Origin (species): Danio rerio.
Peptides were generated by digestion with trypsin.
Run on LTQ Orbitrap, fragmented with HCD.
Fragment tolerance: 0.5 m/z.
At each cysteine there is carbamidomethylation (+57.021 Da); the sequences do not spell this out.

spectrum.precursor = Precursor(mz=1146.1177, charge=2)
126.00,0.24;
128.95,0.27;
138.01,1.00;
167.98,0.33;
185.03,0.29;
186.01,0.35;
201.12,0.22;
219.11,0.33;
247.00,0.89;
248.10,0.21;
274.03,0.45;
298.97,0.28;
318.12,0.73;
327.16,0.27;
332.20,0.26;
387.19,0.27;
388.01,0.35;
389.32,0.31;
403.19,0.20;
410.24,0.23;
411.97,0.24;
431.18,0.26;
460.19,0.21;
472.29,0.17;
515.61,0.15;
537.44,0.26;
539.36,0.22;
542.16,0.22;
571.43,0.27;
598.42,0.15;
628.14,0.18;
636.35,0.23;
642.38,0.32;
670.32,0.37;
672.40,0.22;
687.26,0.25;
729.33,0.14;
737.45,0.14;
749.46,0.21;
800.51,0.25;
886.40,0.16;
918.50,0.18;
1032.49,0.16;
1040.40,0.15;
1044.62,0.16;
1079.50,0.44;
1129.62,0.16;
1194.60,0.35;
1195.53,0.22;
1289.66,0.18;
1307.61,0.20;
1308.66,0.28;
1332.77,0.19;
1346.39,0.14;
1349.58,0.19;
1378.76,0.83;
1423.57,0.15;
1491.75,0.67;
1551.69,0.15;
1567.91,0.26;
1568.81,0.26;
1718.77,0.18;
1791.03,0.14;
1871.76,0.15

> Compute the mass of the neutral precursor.
The value is 2290.221 Da, the product of (m/z − 1.00728) and 2.

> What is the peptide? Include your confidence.
VFALAANLIAIDSKDLCETVK (0.99)

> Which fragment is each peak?
mz,ion
128.95,y1-H2O
219.11,a2
247.00,b2
318.12,b3
403.19,a4
431.18,b4
636.35,y5
670.32,b7-NH3
687.26,b7
737.45,y13-H2O^2
749.46,y6
800.51,b8
1079.50,y9
1194.60,y10
1195.53,y10 M+1
1289.66,y11-H2O
1307.61,y11
1378.76,y12
1491.75,y13
1718.77,y15

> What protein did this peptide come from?
Complement C3 (C3, Q2UVX4, Bos taurus), residues 1084 to 1104.